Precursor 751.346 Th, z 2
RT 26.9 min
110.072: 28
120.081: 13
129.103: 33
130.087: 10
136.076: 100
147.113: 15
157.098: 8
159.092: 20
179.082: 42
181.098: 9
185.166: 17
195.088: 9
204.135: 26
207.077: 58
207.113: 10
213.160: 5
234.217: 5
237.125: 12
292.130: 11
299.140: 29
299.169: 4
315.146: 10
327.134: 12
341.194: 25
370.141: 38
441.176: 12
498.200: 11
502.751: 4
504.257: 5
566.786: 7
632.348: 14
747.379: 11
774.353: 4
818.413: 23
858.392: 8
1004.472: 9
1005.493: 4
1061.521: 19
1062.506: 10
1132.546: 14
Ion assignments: 147.113 = y1 | 204.135 = y2 | 341.194 = y3 | 504.257 = y4 | 632.348 = y5 | 747.379 = y6 | 818.413 = y7 | 502.751 = y8 2+ | 1061.521 = y9 | 1132.546 = y10 | 566.786 = y10 2+ | 207.077 = b1 | 370.141 = b2 | 441.176 = b3 | 498.200 = b4 | 129.103 = y1-H2O | 130.087 = y1-NH3 | 179.082 = a1 | 195.088 = internal-HG | 292.130 = internal-YAG | 315.146 = internal-AGW | 110.072 = imm. H | 136.076 = imm. Y | 159.092 = imm. W
Sequence: (carb)-YYAGWADKYHGK [almost certain]
Modifications: carbamylation on the N-terminus
Formula: C71H92N18O19
From protein: Aldehyde dehydrogenase, mitochondrial (ALDH2, P05091)
Location: 148-159
Neutral mass: 1500.677 Da

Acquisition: The sample originates from Homo sapiens. Sample conditions: material: lung tissue; clinical group: adjacent non-tumor lung; method: label-free LC-MS/MS, Q Exactive, basic reversed-phase fractionation; fraction: bRPLC fraction 07. Digestion: trypsin. Peptide fragmentation: HCD.